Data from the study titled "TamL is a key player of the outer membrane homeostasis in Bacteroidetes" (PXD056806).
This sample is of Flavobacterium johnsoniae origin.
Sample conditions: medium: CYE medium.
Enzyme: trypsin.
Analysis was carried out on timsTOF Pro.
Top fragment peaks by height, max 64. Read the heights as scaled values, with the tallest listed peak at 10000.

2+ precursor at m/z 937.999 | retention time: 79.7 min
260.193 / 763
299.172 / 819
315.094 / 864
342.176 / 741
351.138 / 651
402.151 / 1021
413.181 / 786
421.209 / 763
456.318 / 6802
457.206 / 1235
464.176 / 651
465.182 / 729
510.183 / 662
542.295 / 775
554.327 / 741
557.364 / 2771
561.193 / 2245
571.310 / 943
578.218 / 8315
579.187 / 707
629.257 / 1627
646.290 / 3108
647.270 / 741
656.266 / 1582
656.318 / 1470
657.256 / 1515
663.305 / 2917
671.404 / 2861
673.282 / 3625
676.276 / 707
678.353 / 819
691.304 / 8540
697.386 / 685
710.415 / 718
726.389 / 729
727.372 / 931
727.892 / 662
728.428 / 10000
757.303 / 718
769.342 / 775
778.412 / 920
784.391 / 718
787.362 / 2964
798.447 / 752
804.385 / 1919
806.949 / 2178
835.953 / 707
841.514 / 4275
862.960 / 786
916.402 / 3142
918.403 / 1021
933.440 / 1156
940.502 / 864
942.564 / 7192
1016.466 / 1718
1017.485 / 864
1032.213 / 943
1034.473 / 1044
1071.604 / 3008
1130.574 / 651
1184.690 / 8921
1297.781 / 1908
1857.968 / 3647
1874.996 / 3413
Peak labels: y4 at 456.318, y5 +T at 557.364, y6 +N at 671.404, y7 +G at 728.428, y8 +I at 841.514, y9 +T at 942.564, y10 +E at 1071.604, y11 +L at 1184.690, y12 +I at 1297.781, y15^2 +SNN at 806.949, b4 at 464.176, b5 +N at 578.218, b6 +I at 691.304, b7 +L at 804.385, b8 +E at 933.440, b9 +T at 1034.473, y7-H2O at 710.415, y15-NH3^2 at 798.447, b5-NH3 at 561.193, b6-H2O at 673.282, b7-NH3 at 787.362, b8-NH3 at 916.402, b9-H2O at 1016.466, a6 at 663.305, int(NNI) at 342.176
Top hit: DFSNNILETIGNTPLVK
ID confidence: 99%
Could also be: -
Modified residues: none
Molecular formula: C83H135N21O28
Theoretical neutral mass: 1873.9785 Da
Matched intensity: 68%
Bonds covered: 11 of 16
Stretches of unproven order: D1-F2, S3-N4, P14-K17